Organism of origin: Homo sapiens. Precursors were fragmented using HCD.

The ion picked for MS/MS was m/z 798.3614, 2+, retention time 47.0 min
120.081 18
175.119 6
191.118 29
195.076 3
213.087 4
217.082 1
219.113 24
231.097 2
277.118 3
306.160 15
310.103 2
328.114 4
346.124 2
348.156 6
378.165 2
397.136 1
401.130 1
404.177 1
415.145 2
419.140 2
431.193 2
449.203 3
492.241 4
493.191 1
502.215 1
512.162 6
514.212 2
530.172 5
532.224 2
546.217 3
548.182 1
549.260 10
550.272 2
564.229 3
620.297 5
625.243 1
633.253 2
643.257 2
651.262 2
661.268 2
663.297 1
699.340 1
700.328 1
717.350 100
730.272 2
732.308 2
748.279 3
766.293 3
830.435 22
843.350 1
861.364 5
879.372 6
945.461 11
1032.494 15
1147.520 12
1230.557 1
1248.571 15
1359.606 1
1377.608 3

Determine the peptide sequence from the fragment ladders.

For the precursor at m/z 798.3614 in charge state 2+, the neutral mass is 1594.708 Da.

y series from the C-terminal end, starting value H2O + H+ (19.018):
y1 175.119: +156.101 = R
y2 306.160: +131.041 = M
y3 492.241: +186.081 = W
y4 549.260: +57.019 = G
y5 620.297: +71.037 = A
y6 717.350: +97.053 = P
y7 830.435: +113.085 = L/I
y8 945.461: +115.026 = D
y9 1032.494: +87.033 = S
y10 1147.520: +115.026 = D
y11 1248.571: +101.051 = T
y12 1377.608: +129.037 = E
From the last y ion to the intact peptide (MH+): 218.11 = a gap, perhaps A + F

b ions: N-terminus first, starting mass one proton (1.007):
b2 219.113: +218.106 = a gap, perhaps A + F
b3 348.156: +129.043 = E
b4 449.203: +101.047 = T
b5 564.229: +115.026 = D
b6 651.262: +87.033 = S
b7 766.293: +115.031 = D
b8 879.372: +113.079 = L/I

Partial sequence: (218.106 Da)ETDSDLPAGWMR. I and L are not distinguished.

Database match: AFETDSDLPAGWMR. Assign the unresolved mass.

The gap of 218.106 is AF, calculated 218.106.
Total: 1594.709 Da calculated, 1594.708 Da from the precursor.

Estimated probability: 99%
Peak identities: 175.119 is y1, 306.160 is y2, 492.241 is y3, 549.260 is y4, 620.297 is y5, 717.350 is y6, 830.435 is y7, 945.461 is y8, 1032.494 is y9, 1147.520 is y10, 1248.571 is y11, 1377.608 is y12, 219.113 is b2, 348.156 is b3, 449.203 is b4, 564.229 is b5, 651.262 is b6, 766.293 is b7, 879.372 is b8, 700.328 is y6-NH3, 1230.557 is y11-H2O, 1359.606 is y12-H2O, 431.193 is b4-H2O, 546.217 is b5-H2O, 633.253 is b6-H2O, 748.279 is b7-H2O, 861.364 is b8-H2O, 191.118 is a2, 213.087 is ET-H2O internal, 217.082 is TD internal, 231.097 is ET internal, 277.118 is FE internal, 328.114 is ETD-H2O internal, 346.124 is ETD internal, 378.165 is FET internal, 419.140 is TDSD internal, 493.191 is FETD internal, 120.081 is Imm-F